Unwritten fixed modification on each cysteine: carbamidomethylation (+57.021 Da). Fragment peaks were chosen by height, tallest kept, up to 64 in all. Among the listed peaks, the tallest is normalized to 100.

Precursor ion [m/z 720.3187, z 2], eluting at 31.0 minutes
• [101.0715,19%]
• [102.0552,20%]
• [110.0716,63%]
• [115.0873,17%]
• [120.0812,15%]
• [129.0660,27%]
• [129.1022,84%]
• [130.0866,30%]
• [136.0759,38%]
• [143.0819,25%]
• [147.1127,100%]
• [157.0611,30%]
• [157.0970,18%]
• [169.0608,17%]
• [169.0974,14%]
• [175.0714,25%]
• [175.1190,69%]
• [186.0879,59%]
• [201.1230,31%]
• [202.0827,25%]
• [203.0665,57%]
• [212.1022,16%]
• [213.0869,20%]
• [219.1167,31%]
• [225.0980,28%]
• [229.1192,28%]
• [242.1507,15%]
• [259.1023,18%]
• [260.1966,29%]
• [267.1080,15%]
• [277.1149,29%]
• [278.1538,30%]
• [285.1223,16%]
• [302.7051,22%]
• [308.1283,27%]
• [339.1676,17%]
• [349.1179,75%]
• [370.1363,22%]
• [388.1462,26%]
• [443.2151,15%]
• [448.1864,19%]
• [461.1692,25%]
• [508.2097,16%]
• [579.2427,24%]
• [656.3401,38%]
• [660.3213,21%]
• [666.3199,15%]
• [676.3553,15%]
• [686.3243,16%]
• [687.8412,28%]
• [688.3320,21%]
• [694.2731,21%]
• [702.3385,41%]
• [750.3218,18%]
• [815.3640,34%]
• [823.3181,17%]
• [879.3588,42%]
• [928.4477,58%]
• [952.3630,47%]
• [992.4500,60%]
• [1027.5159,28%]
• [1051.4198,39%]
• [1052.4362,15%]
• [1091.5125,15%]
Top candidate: SNM[Oxidation]VIEDM[Oxidation]NQAR (prob. 99%)
Mods: oxidation on M3 and oxidation on M8; Formula: C55H94N18O23S2; Calculated monoisotopic mass: 1438.6181 Da; Precursor error: +3.3 ppm; Cleavages seen: 6 of 11; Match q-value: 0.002; Source protein: Maestro heat-like repeat-containing protein family member 1 homolog (hpo-27, K8ERU3); Taxon: Caenorhabditis elegans
Peak annotations: 101.0715 (Imm-Q), 102.0552 (Imm-E), 175.1190 (y1), 202.0827 (b2), 349.1179 (b3), 448.1864 (b4), 686.3243 (y6-CH4SO), 750.3218 (y6), 815.3640 (y7-CH4SO), 879.3588 (y7), 928.4477 (y8-CH4SO), 992.4500 (y8), 1027.5159 (y9-CH4SO), 1091.5125 (y9)

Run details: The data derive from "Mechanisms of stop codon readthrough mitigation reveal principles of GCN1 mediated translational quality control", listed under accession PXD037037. Species listed for the study: Caenorhabditis elegans and Homo sapiens. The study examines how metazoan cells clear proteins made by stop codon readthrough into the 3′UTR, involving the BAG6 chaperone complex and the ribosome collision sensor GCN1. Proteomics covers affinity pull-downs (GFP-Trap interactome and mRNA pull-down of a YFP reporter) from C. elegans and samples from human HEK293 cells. Proteins were cut into peptides with trypsin. Instrument used: Q Exactive HF. Fragmentation used: HCD.